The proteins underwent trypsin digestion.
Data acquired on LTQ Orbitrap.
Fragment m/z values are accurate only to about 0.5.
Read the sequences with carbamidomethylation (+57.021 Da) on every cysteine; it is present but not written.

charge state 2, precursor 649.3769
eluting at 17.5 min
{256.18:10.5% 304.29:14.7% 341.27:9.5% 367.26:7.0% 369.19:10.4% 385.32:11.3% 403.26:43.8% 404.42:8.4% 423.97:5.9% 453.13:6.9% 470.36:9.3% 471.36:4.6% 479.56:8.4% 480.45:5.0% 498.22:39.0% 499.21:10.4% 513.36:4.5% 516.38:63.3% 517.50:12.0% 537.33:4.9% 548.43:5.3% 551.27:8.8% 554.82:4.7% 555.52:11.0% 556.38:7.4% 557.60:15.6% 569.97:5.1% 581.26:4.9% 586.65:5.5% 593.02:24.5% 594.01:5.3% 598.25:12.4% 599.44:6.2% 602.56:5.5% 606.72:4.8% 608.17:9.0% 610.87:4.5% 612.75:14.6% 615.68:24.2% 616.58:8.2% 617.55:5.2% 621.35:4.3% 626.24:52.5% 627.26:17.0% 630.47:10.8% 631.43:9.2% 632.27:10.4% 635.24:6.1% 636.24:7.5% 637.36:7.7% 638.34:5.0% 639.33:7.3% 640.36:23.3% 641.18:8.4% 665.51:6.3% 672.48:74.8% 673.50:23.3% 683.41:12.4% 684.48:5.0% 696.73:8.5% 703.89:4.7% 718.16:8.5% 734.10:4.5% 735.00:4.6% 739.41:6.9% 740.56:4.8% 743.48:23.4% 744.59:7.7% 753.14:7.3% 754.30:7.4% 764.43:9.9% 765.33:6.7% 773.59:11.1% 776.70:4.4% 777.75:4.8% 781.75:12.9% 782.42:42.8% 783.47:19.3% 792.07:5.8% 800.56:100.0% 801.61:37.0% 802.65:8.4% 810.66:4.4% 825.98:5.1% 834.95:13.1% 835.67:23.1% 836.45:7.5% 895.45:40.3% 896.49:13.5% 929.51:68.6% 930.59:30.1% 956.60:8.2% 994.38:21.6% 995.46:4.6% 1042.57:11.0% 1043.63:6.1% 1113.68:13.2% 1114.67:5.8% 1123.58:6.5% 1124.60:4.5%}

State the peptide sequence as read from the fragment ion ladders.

Precursor (2+) at m/z 649.3769: neutral mass 1296.739 Da.

The y-ion series, read from the C-terminus, with a start of 19.018 (water plus a proton):
y2 304.29: +285.27 = possibly E + R, or V + W (order not shown)
y3 403.26: +98.97 = V
y4 516.38: +113.12 = L/I
y 672.48: +156.10 = possibly R, or G + V (order not shown)
y 743.48: +71.00 = A
y 800.56: +57.08 = G
y 929.51: +128.95 = E
y 1042.57: +113.06 = L/I
y 1113.68: +71.11 = A
Gap between the last y ion and the whole peptide (MH+): 184.07 = possibly A + L/I, or P + S (order not shown)

With a proton (1.007) as the starting point, the b ladder from the N-terminus reads:
b 256.18: +255.17 = possibly R + V (order not shown)
b 369.19: +113.01 = L/I
b 498.22: +129.03 = E
b 555.52: +57.30 = G
b 626.24: +70.72 = A
b 683.41: +57.17 = G
b 782.42: +99.01 = V
b 895.45: +113.03 = L/I
b 1123.58: +228.13 = possibly D + L/I, or E + V, or M + P, or N + N (order not shown)
From the last b ion to the whole peptide (MH+ - H2O): 156.16 = R

From b 1123.58, y 304.29 and the neutral mass: 129.12 = E

These steps get as far as <184.07>ALEGAGVLVER, leaving the gaps open. L stands for leucine or isoleucine, which have the same mass.

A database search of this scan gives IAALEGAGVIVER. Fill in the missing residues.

184.07: IA, 184.121 by calculation
Peptide mass: 1296.740 Da (calculated).

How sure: 99%
Fragment ions:
  256.18 b3
  304.29 y2
  341.27 a4
  369.19 b4
  385.32 y3-H2O
  403.26 y3
  404.42 y3 13C
  470.36 a5
  498.22 b5
  499.21 b5 13C
  516.38 y4
  517.50 y4 13C
  537.33 b6-H2O
  555.52 b6
  557.60 y11++
  593.02 y12++
  626.24 b7
  627.26 b7 13C
  640.36 parent-H2O++
  665.51 b8-H2O
  672.48 y6
  673.50 y6 13C
  683.41 b8
  684.48 b8 13C
  743.48 y7
  744.59 y7 13C
  764.43 b9-H2O
  782.42 b9
  783.47 b9 13C
  800.56 y8
  801.61 y8 13C
  895.45 b10
  896.49 b10 13C
  929.51 y9
  930.59 y9 13C
  1042.57 y10
  1043.63 y10 13C
  1113.68 y11
  1114.67 y11 13C
  1123.58 b12
  1124.60 b12 13C